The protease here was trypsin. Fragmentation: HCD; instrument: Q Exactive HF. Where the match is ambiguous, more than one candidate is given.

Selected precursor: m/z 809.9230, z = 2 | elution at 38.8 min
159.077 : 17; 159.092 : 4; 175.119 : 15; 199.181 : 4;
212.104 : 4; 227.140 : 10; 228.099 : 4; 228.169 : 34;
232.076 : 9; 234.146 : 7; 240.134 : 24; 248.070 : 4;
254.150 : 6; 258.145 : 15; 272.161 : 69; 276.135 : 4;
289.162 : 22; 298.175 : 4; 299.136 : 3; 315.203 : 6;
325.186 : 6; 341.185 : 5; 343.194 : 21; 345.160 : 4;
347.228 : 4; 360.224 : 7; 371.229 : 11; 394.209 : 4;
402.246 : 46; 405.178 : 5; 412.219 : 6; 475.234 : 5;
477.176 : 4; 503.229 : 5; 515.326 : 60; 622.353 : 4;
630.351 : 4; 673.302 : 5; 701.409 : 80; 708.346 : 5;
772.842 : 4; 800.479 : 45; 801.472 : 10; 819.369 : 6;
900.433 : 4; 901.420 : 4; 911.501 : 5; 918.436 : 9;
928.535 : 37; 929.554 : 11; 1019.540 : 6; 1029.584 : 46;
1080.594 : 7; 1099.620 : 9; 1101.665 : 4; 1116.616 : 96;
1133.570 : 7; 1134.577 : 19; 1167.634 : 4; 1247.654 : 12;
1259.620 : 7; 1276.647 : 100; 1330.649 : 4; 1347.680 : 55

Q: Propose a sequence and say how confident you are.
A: TGLAC[+57.0215]STQVWILNR
Estimated confidence: 99%

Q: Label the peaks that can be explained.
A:
- y10+, 1276.647
- y9+, 1116.616
- y5+, 701.409
- b3+, 272.161
- y4+, 515.326
- y11+, 1347.680
- y8+, 1029.584
- y3+, 402.246
- y6+, 800.479
- y7+, 928.535
- y2+, 289.162
- b4+, 343.194
- b2+, 159.077
- y1+, 175.119
- int. AC[+57.0215], 232.076
- b9+, 918.436
- y10-NH3+, 1259.620
- a4+, 315.203
- b3-H2O+, 254.150
- b4-H2O+, 325.186
- b8+, 819.369
- a5+, 475.234
- b5+, 503.229
- b7-H2O+, 673.302
- int. C[+57.0215]STQ, 477.176
- int. C[+57.0215]S, 248.070
- b9-H2O+, 900.433
- immonium W, 159.092
- int. LAC[+57.0215], 345.160
- y11-NH3+, 1330.649

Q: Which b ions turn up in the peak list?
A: b2, b3, b4, b5, b8 and b9.

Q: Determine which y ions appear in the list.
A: y1, y2, y3, y4, y5, y6, y7, y8, y9, y10 and y11.

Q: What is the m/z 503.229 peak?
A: m/z 503.229 is assigned as b5+, that is, the first 5 residues (TGLAC), charge 1+.